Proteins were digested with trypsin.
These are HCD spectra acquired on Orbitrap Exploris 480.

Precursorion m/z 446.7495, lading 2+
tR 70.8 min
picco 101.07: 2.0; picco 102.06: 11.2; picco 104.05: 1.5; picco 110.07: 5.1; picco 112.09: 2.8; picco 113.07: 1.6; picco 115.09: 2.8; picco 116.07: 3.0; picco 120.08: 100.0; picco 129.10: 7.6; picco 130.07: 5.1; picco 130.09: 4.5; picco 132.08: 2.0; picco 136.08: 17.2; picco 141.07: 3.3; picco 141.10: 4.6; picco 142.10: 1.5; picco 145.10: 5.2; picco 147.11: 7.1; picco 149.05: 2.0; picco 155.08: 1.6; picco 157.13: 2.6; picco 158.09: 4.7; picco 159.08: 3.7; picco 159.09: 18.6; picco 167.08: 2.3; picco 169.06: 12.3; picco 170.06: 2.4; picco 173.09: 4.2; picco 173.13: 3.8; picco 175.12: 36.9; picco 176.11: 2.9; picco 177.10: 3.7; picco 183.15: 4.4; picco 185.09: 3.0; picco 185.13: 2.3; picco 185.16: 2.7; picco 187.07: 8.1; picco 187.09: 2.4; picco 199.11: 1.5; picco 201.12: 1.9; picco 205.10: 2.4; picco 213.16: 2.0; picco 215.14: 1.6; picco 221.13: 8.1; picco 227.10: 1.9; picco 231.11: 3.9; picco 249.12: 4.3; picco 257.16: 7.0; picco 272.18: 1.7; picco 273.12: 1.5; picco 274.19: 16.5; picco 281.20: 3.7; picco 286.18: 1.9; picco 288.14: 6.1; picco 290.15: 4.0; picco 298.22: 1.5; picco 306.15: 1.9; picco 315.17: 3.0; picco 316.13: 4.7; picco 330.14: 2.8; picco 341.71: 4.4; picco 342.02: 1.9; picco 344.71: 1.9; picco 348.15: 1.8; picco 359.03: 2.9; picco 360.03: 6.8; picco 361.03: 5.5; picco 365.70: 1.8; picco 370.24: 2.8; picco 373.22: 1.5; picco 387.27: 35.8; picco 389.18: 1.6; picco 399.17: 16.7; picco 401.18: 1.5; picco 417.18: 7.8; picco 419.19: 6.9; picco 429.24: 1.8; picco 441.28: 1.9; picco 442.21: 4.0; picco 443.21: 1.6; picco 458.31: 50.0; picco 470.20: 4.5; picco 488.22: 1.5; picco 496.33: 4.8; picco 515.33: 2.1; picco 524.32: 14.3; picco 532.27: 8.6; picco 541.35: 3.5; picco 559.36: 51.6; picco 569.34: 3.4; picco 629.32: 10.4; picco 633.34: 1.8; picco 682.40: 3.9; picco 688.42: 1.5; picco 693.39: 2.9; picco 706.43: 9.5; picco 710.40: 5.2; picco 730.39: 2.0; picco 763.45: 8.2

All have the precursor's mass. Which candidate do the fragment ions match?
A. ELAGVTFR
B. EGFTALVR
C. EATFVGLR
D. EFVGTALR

Which one? B, EGFTALVR. For the b and y ions, the match counts are 2 for A, 8 for B, 2 for C and 2 for D.

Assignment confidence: 99%
Fragment assignments:
| m/z | ion |
|---|---|
| 175.12 | y1+ |
| 274.19 | y2+ |
| 387.27 | y3+ |
| 458.31 | y4+ |
| 559.36 | y5+ |
| 706.43 | y6+ |
| 763.45 | y7+ |
| 187.07 | b2+ |
| 158.09 | y1-NH3+ |
| 257.16 | y2-NH3+ |
| 370.24 | y3-NH3+ |
| 441.28 | y4-NH3+ |
| 541.35 | y5-H2O+ |
| 688.42 | y6-H2O+ |
| 344.71 | y6-H2O++ |
| 373.22 | y7-H2O++ |
| 169.06 | b2-H2O+ |
| 316.13 | b3-H2O+ |
| 417.18 | b4-H2O+ |
| 488.22 | b5-H2O+ |
| 102.06 | a1+ |
| 159.08 | a2+ |
| 306.15 | a3+ |
| 145.10 | int. TA-CO |
| 155.08 | int. TA-H2O |
| 157.13 | int. AL-CO |
| 173.09 | int. TA |
| 177.10 | int. GF-CO |
| 185.13 | int. AL |
| 185.16 | int. LV-CO |
| 205.10 | int. GF |
| 213.16 | int. LV |
| 221.13 | int. FT-CO |
| 231.11 | int. FT-H2O |
| 249.12 | int. FT |
| 286.18 | int. TAL |
| 112.09 | immonium R-NH3 |
| 120.08 | immonium F |